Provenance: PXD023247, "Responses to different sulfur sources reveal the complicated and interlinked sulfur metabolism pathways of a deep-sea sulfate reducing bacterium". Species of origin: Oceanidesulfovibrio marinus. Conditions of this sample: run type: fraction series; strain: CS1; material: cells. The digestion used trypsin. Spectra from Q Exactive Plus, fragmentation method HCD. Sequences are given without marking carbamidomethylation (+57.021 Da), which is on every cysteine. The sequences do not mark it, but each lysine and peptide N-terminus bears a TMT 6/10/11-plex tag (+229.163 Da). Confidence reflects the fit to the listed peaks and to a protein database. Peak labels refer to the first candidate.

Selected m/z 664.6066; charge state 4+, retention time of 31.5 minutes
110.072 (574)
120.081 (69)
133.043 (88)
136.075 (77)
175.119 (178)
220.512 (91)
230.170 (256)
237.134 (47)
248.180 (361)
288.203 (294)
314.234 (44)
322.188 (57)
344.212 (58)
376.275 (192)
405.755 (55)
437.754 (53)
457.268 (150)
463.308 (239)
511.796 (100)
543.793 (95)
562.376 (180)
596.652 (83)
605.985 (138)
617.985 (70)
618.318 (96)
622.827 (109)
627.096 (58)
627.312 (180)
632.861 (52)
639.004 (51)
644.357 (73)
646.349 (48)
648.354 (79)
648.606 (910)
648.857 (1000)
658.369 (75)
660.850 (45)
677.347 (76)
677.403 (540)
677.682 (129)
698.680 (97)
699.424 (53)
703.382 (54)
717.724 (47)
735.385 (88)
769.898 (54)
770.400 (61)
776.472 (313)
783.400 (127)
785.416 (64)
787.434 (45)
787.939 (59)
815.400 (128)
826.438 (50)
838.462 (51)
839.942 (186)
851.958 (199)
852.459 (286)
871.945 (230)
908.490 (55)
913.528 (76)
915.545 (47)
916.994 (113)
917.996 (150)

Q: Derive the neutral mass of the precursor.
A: In daltons, 2654.397, from (m/z − 1.00728) × 4.

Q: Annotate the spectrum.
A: 376.275: y1, 463.308: y2, 562.376: y3, 677.403: y4, 776.472: y5, 913.528: y6, 457.268: y6(2+), 785.416: y12(2+), 437.754: b5(2+), 543.793: b7(2+), 622.827: b9(2+), 735.385: b11(2+), 815.400: b12(2+), 871.945: b13(2+), 627.312: b14(3+), 698.680: b16(3+), 648.606: precursor-CH4SO(4+), 237.134: internal-HV, 110.072: imm. H, 133.043: imm. C(cam), 230.170: intact tag, 648.857: precursor-CH4SO(4+) isotope

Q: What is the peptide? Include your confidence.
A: M[Oxidation]ELVRPDASPQCLHVDVSK
P(correct): 99%
Other contenders: none close

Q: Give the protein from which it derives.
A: Uncharacterized protein (E8L03_06230, A0ABX6NKQ1), residues 1 to 19 (other genes whose proteins hold it: 1).